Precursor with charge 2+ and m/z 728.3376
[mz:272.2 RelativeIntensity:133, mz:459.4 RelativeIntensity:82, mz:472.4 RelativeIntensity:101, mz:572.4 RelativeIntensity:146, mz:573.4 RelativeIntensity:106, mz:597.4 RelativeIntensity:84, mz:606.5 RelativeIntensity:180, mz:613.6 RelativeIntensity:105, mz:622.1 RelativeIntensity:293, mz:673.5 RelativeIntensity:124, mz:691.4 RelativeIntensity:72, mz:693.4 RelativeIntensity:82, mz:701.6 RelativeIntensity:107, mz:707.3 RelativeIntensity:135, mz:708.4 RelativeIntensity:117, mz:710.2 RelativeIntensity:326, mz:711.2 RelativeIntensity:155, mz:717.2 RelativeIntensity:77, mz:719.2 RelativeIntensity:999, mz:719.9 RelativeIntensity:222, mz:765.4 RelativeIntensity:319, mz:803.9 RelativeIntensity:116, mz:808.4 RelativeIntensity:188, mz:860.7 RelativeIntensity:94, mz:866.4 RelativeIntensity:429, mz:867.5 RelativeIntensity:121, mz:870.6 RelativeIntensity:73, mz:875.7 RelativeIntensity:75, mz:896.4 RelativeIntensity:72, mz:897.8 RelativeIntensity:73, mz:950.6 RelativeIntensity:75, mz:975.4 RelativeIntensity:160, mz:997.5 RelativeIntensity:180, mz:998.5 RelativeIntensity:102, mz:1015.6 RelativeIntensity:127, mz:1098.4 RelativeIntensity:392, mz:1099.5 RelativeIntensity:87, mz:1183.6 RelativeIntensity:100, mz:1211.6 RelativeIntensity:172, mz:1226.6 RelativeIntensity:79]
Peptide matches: {"MLITMTGDETSEK": "99%"}
Modifications: none; Formula: C59H102N14O24S2; Precursor error: -1.8 ppm; Share of listed intensity explained: 50%; Cleavages seen: 5 of 12; Observed mass: 1454.661 Da
Peak labels: b4 at 459.4, b5-18 at 572.4, y11-18^2 at 597.4, y11^2 at 606.5, b6 at 691.4, parent-18^2 at 719.2, y7 at 765.4, y8 at 866.4, y8 13C at 867.5, y9 at 997.5, y9 13C at 998.5, y10 at 1098.4, y10 13C at 1099.5, y11 at 1211.6

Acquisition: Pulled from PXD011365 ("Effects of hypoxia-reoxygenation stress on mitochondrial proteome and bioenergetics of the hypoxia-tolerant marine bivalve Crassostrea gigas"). Sample from Magallana gigas. Sample details: material: gill mitochondria; extract: phosphoprotein-enriched mitochondrial proteins. Proteolysis: trypsin. Fragment masses are of low resolution, good to about 0.5 m/z.